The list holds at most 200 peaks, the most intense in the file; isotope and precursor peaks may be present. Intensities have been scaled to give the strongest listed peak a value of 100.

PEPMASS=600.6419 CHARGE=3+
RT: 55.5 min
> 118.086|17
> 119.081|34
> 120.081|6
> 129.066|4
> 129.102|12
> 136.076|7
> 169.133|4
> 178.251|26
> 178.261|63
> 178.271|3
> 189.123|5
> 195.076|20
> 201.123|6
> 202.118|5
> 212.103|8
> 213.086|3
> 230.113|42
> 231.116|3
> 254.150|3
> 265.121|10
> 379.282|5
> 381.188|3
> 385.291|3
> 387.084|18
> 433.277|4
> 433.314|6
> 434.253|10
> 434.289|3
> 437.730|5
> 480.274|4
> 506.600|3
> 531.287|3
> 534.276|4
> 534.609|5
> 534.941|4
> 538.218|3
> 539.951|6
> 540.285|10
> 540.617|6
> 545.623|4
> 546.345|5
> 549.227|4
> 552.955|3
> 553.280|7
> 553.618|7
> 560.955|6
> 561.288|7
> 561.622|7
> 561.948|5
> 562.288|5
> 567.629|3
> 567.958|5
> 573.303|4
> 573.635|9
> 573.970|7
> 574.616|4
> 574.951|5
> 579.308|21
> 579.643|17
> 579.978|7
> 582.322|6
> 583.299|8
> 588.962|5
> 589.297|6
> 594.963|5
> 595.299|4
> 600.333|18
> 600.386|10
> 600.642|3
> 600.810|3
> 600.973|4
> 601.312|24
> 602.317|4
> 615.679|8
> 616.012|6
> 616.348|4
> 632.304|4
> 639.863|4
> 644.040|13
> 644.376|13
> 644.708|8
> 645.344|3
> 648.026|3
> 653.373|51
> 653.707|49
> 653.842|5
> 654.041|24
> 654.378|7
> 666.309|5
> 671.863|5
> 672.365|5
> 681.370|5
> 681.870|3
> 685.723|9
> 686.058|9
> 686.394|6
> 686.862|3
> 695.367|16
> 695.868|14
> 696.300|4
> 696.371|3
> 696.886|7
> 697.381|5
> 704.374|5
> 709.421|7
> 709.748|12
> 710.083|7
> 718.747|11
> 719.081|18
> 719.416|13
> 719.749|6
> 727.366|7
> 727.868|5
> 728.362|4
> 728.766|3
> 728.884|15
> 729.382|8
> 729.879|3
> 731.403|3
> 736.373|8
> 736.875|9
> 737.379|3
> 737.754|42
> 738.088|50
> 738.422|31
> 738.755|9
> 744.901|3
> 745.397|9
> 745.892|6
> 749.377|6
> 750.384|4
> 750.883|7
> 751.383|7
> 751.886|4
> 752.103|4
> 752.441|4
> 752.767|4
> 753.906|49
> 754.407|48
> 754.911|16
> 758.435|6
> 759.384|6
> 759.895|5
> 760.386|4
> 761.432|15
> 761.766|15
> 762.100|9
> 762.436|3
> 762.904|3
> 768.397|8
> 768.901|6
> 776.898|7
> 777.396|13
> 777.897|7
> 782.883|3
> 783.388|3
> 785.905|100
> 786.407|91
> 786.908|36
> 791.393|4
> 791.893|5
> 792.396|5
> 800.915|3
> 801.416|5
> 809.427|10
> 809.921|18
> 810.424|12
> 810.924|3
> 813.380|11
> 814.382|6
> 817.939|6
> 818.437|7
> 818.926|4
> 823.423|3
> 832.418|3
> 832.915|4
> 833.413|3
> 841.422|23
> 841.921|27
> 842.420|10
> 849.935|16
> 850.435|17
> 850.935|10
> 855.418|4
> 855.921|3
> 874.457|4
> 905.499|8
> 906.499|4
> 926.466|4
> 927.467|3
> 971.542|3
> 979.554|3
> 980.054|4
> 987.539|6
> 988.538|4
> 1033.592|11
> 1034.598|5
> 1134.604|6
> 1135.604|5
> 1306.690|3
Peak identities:
118.09 y1
265.12 y2
538.22 y5
666.31 y6
813.38 y7
926.47 y8
671.86 y11++
728.88 y12++
785.91 y13++
849.94 y14++
230.11 b2
381.19 b6++
874.46 b7
437.73 b7++
987.54 b8
1134.60 b9
768.40 b13++
841.92 b14++
201.12 y2-CH4SO
602.32 y6-CH4SO
749.38 y7-CH4SO
639.86 y11-CH4SO++
696.89 y12-CH4SO++
753.91 y13-CH4SO++
776.90 y13-H2O++
777.40 y13-NH3++
817.94 y14-CH4SO++
841.42 y14-NH3++
212.10 b2-H2O
213.09 b2-NH3
695.37 b12-NH3++
759.90 b13-NH3++
832.92 b14-H2O++
202.12 a2
579.31 precursor-CH4SO+++
594.96 precursor-NH3+++
600.64 precursor+++
120.08 imm F
231.12 b2 isotope
579.64 precursor-CH4SO+++ isotope
579.98 precursor-CH4SO+++ 2nd isotope
595.30 precursor-NH3+++ isotope
600.97 precursor+++ isotope
672.37 y11++ isotope
695.87 b12-NH3++ isotope
696.37 b12-NH3++ 2nd isotope
697.38 y12-CH4SO++ isotope
729.38 y12++ isotope
729.88 y12++ 2nd isotope
750.38 y7-CH4SO isotope
754.41 y13-CH4SO++ isotope
754.91 y13-CH4SO++ 2nd isotope
768.90 b13++ isotope
777.90 y13-NH3++ isotope
786.41 y13++ isotope
786.91 y13++ 2nd isotope
814.38 y7 isotope
818.44 y14-CH4SO++ isotope
833.41 b14-H2O++ isotope
842.42 b14++ isotope
850.44 y14++ isotope
850.94 y14++ 2nd isotope
927.47 y8 isotope
988.54 b8 isotope
1135.60 b9 isotope
Assignment: TQNNFRLLFKGSEM(ox)V
Conf.: very high
Runners-up: -
Modified residues: oxidation on M14 | Formula: C79H126N22O24S | Mass error: +0.1 ppm | Neutral mass: 1798.904 Da | Residues the ladder does not order: F5-R6, G11-E13

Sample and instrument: The sample was obtained from Homo sapiens. Measurement was carried out with no protease digestion. Data were collected with HCD fragmentation on Orbitrap Fusion Lumos.